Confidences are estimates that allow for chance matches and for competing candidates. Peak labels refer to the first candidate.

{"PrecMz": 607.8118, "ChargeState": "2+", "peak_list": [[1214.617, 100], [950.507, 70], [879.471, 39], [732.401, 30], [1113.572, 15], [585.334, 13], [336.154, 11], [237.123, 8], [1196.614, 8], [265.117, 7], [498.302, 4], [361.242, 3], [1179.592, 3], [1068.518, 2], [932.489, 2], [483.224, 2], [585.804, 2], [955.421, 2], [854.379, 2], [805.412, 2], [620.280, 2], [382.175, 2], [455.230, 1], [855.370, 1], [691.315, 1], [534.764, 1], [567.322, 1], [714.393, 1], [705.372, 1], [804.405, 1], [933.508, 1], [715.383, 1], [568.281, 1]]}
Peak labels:
ion	m/z
y3	361.242
y4	498.302
y5	585.334
y6	732.401
y7	879.471
y8	950.507
y9	1113.572
b2	265.117
b3	336.154
b4	483.224
b7	854.379
b8	955.421
b9	1068.518
b9^2	534.764
y5-H2O	567.322
y6-H2O	714.393
y6-NH3	715.383
y8-H2O	932.489
a2	237.123
a4	455.230
p	1214.617
int. YAF	382.175
Candidate sequences: {"TYAFFSHTIK": "99%"}
Chemical formula: C59H83N13O15
Error: -3.4 ppm
Bonds covered: 9 of 9
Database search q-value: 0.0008
From protein: Alpha-aminoadipic semialdehyde synthase, mitochondrial (Aass, Q99K67)
Residues: 105-114
Species: Mus musculus
Observed mass: 1213.609 Da
Residues whose order the peaks leave open: none

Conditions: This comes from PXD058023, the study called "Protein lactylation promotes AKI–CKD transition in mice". Sample from Mus musculus. Recorded for this sample: material: kidney. Protease: trypsin. The peptides were measured on timsTOF Pro. Peaks come from MaxQuant's processed lists, in which most multiply charged fragments are given as 1+.